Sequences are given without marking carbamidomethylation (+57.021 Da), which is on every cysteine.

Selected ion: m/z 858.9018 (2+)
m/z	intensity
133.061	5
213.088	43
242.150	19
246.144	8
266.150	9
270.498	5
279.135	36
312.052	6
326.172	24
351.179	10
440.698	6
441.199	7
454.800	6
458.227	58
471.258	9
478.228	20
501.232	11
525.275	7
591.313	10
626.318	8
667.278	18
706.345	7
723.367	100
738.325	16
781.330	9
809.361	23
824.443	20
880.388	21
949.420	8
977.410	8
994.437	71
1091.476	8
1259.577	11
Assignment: NVHSNDAAANPPAPDIN
Est. probability: 99%
Lower-ranked matches: none found
Modifications: none
Elemental formula: C71H109N23O27
Monoisotopic mass: 1715.7863 Da
Bond coverage: 10 of 16
Cleavage: one end was not made by the enzyme
Residues whose order the peaks leave open: N1-H3, S4-D6, P12-A13, P14-D15
Identified fragments: {"y1": 133.061, "internal PD": 213.088, "y2": 246.144, "internal PPA": 266.150, "internal PDI": 326.172, "b3": 351.179, "b9++": 440.698, "y4-NH3": 441.199, "y4": 458.227, "internal PPAPD": 478.228, "internal PPAPDI": 591.313, "y6": 626.318, "b6": 667.278, "y7-NH3": 706.345, "y7": 723.367, "b7": 738.325, "b8": 809.361, "b9": 880.388, "b10-NH3": 977.410, "b10": 994.437, "b11": 1091.476, "b13": 1259.577}

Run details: Proteins were cut into peptides with chymotrypsin. Acquisition was done on Q Exactive.